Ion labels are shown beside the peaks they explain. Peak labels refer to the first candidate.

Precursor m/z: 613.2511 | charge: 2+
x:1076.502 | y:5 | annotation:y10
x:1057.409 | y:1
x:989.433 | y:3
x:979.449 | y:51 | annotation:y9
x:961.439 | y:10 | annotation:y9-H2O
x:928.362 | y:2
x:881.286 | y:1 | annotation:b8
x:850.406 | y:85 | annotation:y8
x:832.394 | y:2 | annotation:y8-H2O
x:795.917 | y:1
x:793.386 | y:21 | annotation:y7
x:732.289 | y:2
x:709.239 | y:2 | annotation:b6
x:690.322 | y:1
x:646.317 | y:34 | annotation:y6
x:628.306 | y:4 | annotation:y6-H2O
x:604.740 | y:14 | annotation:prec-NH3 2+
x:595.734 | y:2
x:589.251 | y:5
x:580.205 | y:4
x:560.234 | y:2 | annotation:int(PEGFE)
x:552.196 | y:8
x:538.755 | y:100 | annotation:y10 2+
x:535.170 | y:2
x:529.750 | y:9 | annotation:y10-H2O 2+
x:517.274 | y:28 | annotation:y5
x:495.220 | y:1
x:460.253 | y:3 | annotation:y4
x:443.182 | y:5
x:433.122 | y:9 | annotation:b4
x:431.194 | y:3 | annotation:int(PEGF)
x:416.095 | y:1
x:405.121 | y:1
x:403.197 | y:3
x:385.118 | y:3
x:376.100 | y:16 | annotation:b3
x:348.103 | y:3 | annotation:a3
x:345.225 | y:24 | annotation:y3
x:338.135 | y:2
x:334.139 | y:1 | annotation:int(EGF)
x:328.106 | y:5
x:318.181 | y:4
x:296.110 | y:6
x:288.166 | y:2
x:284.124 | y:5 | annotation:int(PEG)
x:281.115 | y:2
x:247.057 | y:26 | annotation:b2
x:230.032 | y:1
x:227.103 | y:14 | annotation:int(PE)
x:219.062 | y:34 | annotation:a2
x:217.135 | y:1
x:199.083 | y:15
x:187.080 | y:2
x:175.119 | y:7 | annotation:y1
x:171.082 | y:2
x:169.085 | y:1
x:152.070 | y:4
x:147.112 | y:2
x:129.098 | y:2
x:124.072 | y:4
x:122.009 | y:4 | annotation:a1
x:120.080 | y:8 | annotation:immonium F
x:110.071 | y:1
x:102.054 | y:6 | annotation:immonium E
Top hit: C[+45.9877]PEGFEGDGIR
Confidence: 99%
Molecular formula: C50H76N14O18S2 | Theoretical neutral mass: 1224.4903 Da | Error: -2.2 ppm | Share of listed intensity explained: 84%

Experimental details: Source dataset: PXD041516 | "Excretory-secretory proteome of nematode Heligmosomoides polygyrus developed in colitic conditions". Derived from Heligmosomoides polygyrus bakeri. Sample details: material: excretory-secretory products; time: L4 stage (6 days post infection). Proteolysis was carried out with trypsin. MS instrument: LTQ Orbitrap Elite.